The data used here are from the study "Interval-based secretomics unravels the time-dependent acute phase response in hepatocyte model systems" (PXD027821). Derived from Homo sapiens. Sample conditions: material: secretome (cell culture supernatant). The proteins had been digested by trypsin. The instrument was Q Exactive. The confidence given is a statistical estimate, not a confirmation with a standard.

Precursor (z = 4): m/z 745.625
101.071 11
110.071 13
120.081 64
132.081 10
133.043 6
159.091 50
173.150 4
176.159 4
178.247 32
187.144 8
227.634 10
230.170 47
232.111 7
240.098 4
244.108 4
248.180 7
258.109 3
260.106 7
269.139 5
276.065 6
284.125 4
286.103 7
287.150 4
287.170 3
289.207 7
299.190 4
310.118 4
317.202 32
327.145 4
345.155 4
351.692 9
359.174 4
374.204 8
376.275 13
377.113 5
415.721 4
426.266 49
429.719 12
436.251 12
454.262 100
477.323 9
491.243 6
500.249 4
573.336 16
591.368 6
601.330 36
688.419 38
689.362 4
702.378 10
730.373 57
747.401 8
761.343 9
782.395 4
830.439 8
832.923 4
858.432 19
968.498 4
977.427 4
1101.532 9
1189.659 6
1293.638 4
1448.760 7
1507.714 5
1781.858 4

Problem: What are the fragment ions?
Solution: 376.275 y1+ | 477.323 y2+ | 591.368 y3+ | 688.419 y4+ | 1189.659 y8+ | 1448.760 y10+ | 782.395 y11++ | 832.923 y12++ | 968.498 y15++ | 317.202 b1+ | 454.262 b2+ | 227.634 b2++ | 601.330 b3+ | 730.373 b4+ | 858.432 b5+ | 429.719 b5++ | 1101.532 b7+ | 436.251 b2-H2O+ | 289.207 a1+ | 426.266 a2+ | 573.336 a3+ | 702.378 a4+ | 830.439 a5+ | 232.111 int(C[Carbamidomethyl]V-CO) | 240.098 int(EQ-H2O) | 244.108 int(WG) | 258.109 int(EQ) | 260.106 int(C[Carbamidomethyl]V) | 276.065 int(DC[Carbamidomethyl]) | 327.145 int(WGT-H2O) | 345.155 int(WGT) | 359.174 int(C[Carbamidomethyl]VV) | 377.113 int(TDC[Carbamidomethyl]) | 101.071 immonium Q | 110.071 immonium H | 120.081 immonium F | 133.043 immonium C(cam) | 159.091 immonium W | 230.170 whole tag

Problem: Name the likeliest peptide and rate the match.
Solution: [TMT6plex]-SHFEQWGTLTDC[Carbamidomethyl]VVMRDPNTK[TMT6plex]
Posterior probability: 99%

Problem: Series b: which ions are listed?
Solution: b1, b2, b3, b4, b5 and b7.

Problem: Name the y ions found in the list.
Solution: y1, y2, y3, y4, y8, y10, y11, y12 and y15.

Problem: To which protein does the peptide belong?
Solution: Heterogeneous nuclear ribonucleoprotein A1 (HNRNPA1, P09651), residues 32 to 52; number of other genes with the same peptide: 2.